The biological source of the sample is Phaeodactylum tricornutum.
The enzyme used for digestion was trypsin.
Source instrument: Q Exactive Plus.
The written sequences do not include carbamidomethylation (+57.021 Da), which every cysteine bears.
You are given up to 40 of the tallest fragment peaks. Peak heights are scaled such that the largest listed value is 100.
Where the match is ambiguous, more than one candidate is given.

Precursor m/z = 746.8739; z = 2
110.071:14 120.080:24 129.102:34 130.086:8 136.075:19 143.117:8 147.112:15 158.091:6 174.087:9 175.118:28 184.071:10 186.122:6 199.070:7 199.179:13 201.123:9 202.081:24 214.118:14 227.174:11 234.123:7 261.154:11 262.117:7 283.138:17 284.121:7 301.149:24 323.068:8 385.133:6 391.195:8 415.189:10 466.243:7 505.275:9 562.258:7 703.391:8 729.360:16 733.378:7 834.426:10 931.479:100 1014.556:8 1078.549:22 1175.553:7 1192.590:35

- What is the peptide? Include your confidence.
  NSVNFPTTQLSER (prob. 99%)

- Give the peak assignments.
  120.08: F immonium, 158.09: y1-NH3, 174.09: a2, 175.12: y1, 184.07: b2-H2O, 186.12: int. VN-CO, 201.12: int. LS, 202.08: b2, 214.12: int. VN, 234.12: int. NF-CO, 262.12: int. NF, 283.14: b3-H2O, 284.12: b3-NH3, 301.15: b3, 391.20: y3, 415.19: b4, 466.24: y8^2, 562.26: b5, 733.38: y6, 834.43: y7, 931.48: y8, 1078.55: y9, 1175.55: y10-NH3, 1192.59: y10

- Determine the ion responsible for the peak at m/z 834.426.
  The annotation at m/z 834.426 is y7, which stands for the last 7 residues (TTQLSER), charge 1+.